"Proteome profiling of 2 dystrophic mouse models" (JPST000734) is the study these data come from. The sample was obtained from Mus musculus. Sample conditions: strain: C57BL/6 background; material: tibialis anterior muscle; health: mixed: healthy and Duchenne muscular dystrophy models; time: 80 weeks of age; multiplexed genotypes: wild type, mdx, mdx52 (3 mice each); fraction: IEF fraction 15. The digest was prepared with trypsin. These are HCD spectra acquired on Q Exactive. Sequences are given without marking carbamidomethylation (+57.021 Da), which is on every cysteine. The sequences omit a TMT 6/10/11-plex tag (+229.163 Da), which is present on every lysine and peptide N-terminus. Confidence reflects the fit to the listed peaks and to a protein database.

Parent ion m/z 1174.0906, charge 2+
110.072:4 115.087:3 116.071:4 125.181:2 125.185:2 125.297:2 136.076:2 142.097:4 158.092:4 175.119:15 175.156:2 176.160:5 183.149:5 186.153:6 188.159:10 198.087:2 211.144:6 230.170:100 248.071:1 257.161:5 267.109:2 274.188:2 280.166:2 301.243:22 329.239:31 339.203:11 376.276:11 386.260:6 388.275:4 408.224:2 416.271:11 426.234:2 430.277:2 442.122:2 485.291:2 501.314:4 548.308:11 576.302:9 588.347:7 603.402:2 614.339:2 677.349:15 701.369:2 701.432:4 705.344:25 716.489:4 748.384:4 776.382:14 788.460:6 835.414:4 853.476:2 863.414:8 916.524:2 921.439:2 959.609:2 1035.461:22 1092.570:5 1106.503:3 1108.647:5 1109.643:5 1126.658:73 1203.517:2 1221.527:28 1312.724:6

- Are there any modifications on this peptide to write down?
  No modification to report.

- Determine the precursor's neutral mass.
  2346.167 Da, i.e. (m/z − 1.00728) × 2.

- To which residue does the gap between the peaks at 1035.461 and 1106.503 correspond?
  For a gap of 71.042, the match is alanine (A), with residue mass 71.037.

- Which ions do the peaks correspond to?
  175.119 -> y1+ +R, 274.188 -> y2+ +V, 430.277 -> y4+ +GV, 501.314 -> y5+ +A, 588.347 -> y6+ +S, 701.432 -> y7+ +L, 788.460 -> y8+ +S, 916.524 -> y9+ +Q, 1126.658 -> y11+ +PL, 1312.724 -> y13+ +AD, 329.239 -> b1+ +V, 416.271 -> b2+ +S, 576.302 -> b3+ +C, 705.344 -> b4+ +E, 776.382 -> b5+ +A, 863.414 -> b6+ +S, 1035.461 -> b8+ +GD, 1106.503 -> b9+ +A, 1221.527 -> b10+ +D, 158.092 -> y1-NH3+, 257.161 -> y2-NH3+, 1108.647 -> y11-H2O+, 1203.517 -> b10-H2O+, 301.243 -> a1+, 388.275 -> a2+, 548.308 -> a3+, 677.349 -> a4+, 748.384 -> a5+, 835.414 -> a6+, 183.149 -> internal-PL-CO, 211.144 -> internal-PL, 248.071 -> internal-SC, 339.203 -> internal-PLQ, 426.234 -> internal-PLQS, 230.170 -> whole tag, 1109.643 -> y11-H2O+ 13C

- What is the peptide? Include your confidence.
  {"VSCEASGDADPLQSLSAGVVR": "almost certain"}

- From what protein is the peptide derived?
  EKC/KEOPS complex subunit GON7 (Gon7, P0C8B4), residues 19 to 39; the same sequence is also encoded elsewhere (other genes: 2).